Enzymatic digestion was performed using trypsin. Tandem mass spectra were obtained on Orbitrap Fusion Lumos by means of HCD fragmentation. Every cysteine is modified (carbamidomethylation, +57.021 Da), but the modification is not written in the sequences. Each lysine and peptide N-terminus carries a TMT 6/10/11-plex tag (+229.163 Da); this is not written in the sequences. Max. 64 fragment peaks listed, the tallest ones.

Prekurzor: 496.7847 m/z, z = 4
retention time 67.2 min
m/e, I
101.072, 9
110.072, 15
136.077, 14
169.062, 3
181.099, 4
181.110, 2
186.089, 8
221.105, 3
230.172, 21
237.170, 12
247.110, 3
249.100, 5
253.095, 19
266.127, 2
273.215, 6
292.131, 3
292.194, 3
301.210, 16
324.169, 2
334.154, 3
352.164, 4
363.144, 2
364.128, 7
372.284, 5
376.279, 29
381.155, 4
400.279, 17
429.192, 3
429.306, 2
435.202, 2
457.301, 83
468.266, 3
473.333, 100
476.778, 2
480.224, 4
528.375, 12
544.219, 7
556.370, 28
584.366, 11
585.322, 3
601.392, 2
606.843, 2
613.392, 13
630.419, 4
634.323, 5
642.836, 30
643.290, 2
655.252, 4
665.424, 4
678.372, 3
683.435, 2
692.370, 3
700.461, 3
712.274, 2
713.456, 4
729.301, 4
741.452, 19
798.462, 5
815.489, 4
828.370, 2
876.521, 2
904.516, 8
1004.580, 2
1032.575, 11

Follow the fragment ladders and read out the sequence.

Since the precursor at m/z 496.7847 has charge 4+, its neutral mass is 1983.110 Da.

y series, C-terminal residue first, counted from water plus a proton (19.018):
y1 376.279: +357.261 = K(+229.16)
y2 473.333: +97.054 = P
y3 601.392: +128.059 = Q
y4 700.461: +99.069 = V
y5 815.489: +115.028 = D
Difference between MH+ and the last y ion: 1168.63 = residues not identified by this step

Starting from a proton (1.007), the b series reads from the N-terminus:
b1 301.210: +300.203 = A with the terminal +229.16
b2 400.279: +99.069 = V
b3 457.301: +57.022 = G
b4 556.370: +99.069 = V
b5 613.392: +57.022 = G
b6 741.452: +128.060 = Q
b7 904.516: +163.064 = Y
b8 1032.575: +128.059 = Q

b 1032.575 plus y 815.489 differs from the neutral mass plus two protons by 137.06 = H

The matched peptide is AVGVGQYQHDVQPK, calculated mass 1983.094 Da.

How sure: secure
Explained peaks: 473.333 -> y2; 457.301 -> b3; 642.836 -> b10++; 376.279 -> y1; 556.370 -> b4; 230.172 -> cleaved tag; 741.452 -> b6; 253.095 -> int HD; 400.279 -> b2; 301.210 -> b1; 110.072 -> imm H; 136.077 -> imm Y; 613.392 -> b5; 528.375 -> a4; 237.170 -> y2++; 1032.575 -> b8; 584.366 -> y3-NH3; 101.072 -> imm Q; 904.516 -> b7; 186.089 -> int GQ; 544.219 -> int YQHD; 273.215 -> a1; 798.462 -> y5-NH3; 634.323 -> b10-NH3++; 372.284 -> a2; 480.224 -> int QHDV; 713.456 -> a6; 381.155 -> int QHD; 815.489 -> y5; 352.164 -> int HDV; 585.322 -> b9++; 292.131 -> int QY; 700.461 -> y4; 468.266 -> y6-NH3++; 692.370 -> b11++; 429.192 -> int YQH; 601.392 -> y3; 476.778 -> y6++; 876.521 -> a7; 429.306 -> a3; 1004.580 -> a8; 266.127 -> int QH; 683.435 -> y4-NH3